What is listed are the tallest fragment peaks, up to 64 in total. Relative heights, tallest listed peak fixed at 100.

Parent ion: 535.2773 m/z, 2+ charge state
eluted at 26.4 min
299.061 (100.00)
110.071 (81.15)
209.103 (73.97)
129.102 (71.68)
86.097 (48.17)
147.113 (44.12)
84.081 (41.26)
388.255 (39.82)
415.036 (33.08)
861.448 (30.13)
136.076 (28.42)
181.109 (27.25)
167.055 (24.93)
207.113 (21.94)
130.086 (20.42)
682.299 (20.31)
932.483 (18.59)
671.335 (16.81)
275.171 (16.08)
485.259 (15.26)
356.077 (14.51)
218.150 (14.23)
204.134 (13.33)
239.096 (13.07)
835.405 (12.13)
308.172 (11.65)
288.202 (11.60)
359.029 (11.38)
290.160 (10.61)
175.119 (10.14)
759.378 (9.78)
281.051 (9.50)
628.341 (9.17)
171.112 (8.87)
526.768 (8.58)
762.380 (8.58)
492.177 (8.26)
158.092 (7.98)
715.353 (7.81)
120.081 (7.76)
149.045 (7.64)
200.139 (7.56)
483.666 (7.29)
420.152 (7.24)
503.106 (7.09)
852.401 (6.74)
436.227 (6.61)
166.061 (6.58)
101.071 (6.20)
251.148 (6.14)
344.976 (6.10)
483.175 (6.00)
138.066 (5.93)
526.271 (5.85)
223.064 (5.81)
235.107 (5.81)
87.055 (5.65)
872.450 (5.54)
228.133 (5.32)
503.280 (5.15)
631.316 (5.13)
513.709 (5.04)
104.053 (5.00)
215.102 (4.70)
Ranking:
1) HAVQMDIGAK (99%)
Formula: C45H76N14O14S | Error: +1.3 ppm | Explained intensity: 57% | Bond coverage: 9 of 9 | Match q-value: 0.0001 | Residues the ladder does not order: none
Annotated peaks:
299.061 (100.00) <n/a>
110.071 (81.15) <imm. H>
209.103 (73.97) <b2>
129.102 (71.68) <y1-H2O>
86.097 (48.17) <imm. L/I>
147.113 (44.12) <y1>
84.081 (41.26) <imm. K-NH3>
388.255 (39.82) <y4>
415.036 (33.08) <n/a>
861.448 (30.13) <y8>
136.076 (28.42) <n/a>
181.109 (27.25) <a2>
167.055 (24.93) <n/a>
207.113 (21.94) <n/a>
130.086 (20.42) <y1-NH3>
682.299 (20.31) <b6>
932.483 (18.59) <y9>
671.335 (16.81) <n/a>
275.171 (16.08) <y3>
485.259 (15.26) <n/a>
356.077 (14.51) <n/a>
218.150 (14.23) <y2>
204.134 (13.33) <n/a>
239.096 (13.07) <n/a>
835.405 (12.13) <n/a>
308.172 (11.65) <b3>
288.202 (11.60) <n/a>
359.029 (11.38) <n/a>
290.160 (10.61) <b3-H2O>
175.119 (10.14) <n/a>
759.378 (9.78) <n/a>
281.051 (9.50) <n/a>
628.341 (9.17) <n/a>
171.112 (8.87) <internal AV>
526.768 (8.58) <prec-NH3++>
762.380 (8.58) <y7>
492.177 (8.26) <n/a>
158.092 (7.98) <n/a>
715.353 (7.81) <n/a>
120.081 (7.76) <n/a>
149.045 (7.64) <n/a>
200.139 (7.56) <y2-H2O>
483.666 (7.29) <n/a>
420.152 (7.24) <n/a>
503.106 (7.09) <n/a>
852.401 (6.74) <b8>
436.227 (6.61) <b4>
166.061 (6.58) <n/a>
101.071 (6.20) <imm. Q>
251.148 (6.14) <n/a>
344.976 (6.10) <n/a>
483.175 (6.00) <n/a>
138.066 (5.93) <n/a>
526.271 (5.85) <prec-H2O++>
223.064 (5.81) <n/a>
235.107 (5.81) <n/a>
87.055 (5.65) <n/a>
872.450 (5.54) <n/a>
228.133 (5.32) <internal VQ>
503.280 (5.15) <y5>
631.316 (5.13) <n/a>
513.709 (5.04) <n/a>
104.053 (5.00) <imm. M>
215.102 (4.70) <n/a>

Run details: Digestion enzyme: trypsin.